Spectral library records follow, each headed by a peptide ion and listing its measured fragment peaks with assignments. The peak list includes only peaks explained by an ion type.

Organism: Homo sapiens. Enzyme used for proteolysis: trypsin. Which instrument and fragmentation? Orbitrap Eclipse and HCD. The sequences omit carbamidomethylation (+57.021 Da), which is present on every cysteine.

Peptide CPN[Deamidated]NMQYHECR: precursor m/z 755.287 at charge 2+
133.041;381 <a1> | 175.117;336 <y1> | 258.090;173 <b2> | 267.108;183 <internal HE> | 301.128;203 <internal YH> | 327.128;229 <internal PN[Deamidated]N> | 335.148;826 <y2> | 355.108;184 <b3-H2O>
373.117;300 <b3> | 464.190;485 <y3> | 470.131;220 <b4-NH3> | 487.162;195 <b4> | 569.227;217 <y8++> | 584.217;175 <y4-NH3> | 601.243;895 <y4> | 618.208;183 <b5>
626.746;302 <y9++> | 675.270;498 <y10++> | 746.280;602 <prec-H2O++> | 746.774;999 <prec-NH3++> | 764.312;952 <y5> | 875.342;253 <y6-NH3> | 892.362;740 <y6> | 1023.409;557 <y7>
1120.430;136 <y8-NH3> | 1137.451;511 <y8> | 1235.458;162 <y9-NH3> | 1252.475;532 <y9>
Estimated confidence: 99%

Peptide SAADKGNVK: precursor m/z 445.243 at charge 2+
129.102;673 <y1-H2O> | 130.086;212 <y1-NH3> | 131.082;999 <a2> | 147.113;307 <y1> | 159.077;601 <b2> | 172.072;74 <internal GN> | 216.135;52 <internal DK-CO> | 230.115;75 <b3>
244.130;82 <internal DK> | 246.183;74 <y2> | 273.176;48 <y5++> | 330.690;78 <y6++> | 360.227;54 <y3> | 366.208;320 <y7++> | 399.236;63 <y4-H2O> | 401.726;212 <y8++>
417.248;319 <y4> | 545.341;280 <y5> | 644.303;113 <b7> | 660.368;302 <y6> | 714.381;62 <y7-NH3> | 731.405;547 <y7> | 743.368;53 <b8>
Estimated confidence: 99%

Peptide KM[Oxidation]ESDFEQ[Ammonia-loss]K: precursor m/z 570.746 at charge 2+
129.101;781 <y1-H2O> | 147.112;178 <y1> | 240.135;191 <y2-H2O> | 258.144;134 <y2> | 562.236;474 <prec-NH3++> | 754.304;345 <b6> | 865.353;72 <y7> | 883.348;723 <b7>
994.380;85 <b8> | 995.362;73 <y8-NH3> | 1012.388;999 <y8>
Estimated confidence: 90%